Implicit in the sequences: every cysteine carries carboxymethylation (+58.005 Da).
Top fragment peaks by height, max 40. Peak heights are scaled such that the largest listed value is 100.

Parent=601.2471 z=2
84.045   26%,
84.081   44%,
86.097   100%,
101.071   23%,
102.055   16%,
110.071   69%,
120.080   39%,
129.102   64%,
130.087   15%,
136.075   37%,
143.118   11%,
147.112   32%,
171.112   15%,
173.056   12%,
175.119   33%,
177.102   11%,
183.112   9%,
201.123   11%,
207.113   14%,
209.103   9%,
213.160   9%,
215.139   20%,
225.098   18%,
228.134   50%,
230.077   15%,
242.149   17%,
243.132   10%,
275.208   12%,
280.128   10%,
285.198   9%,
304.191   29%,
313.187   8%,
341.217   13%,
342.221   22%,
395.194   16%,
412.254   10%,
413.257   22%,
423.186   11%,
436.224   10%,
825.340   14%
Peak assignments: 147.112 y1 +K; 275.208 y2 +K; 436.224 y3 +C; 825.340 y6 +CEV; 173.056 b2 +DG; 230.077 b3 +G; 129.102 y1-H2O; 130.087 y1-NH3; 84.045 E-H2O immonium; 84.081 K-NH3 immonium; 102.055 E immonium; 120.080 F immonium
Sequences that fit: {"DGGFCEVCKK": "near certain"}
Mods: only the fixed ones | Formula: C49H76N12O19S2 | Calculated monoisotopic mass: 1200.4791 Da | Precursor error: +0.4 ppm | Share of listed intensity explained: 33% | Backbone bonds with an ion: 6 of 9 | Protein: Prosaposin (PSAP, A0A5F4VZ74) | Protein positions: 418-427 | Organism: Callithrix jacchus | Precursor neutral mass: 1200.480 Da | Order not fixed by the main ion series: D1-G2, C5-V7

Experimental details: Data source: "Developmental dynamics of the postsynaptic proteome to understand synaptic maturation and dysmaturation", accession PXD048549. Organisms in this study: Callithrix jacchus and Mus musculus. Recorded for this sample: health: normal; time: adult; extract: postsynaptic density fraction. Protein digestion was performed with trypsin. Fragment spectra were generated by HCD and measured on Q Exactive HF-X.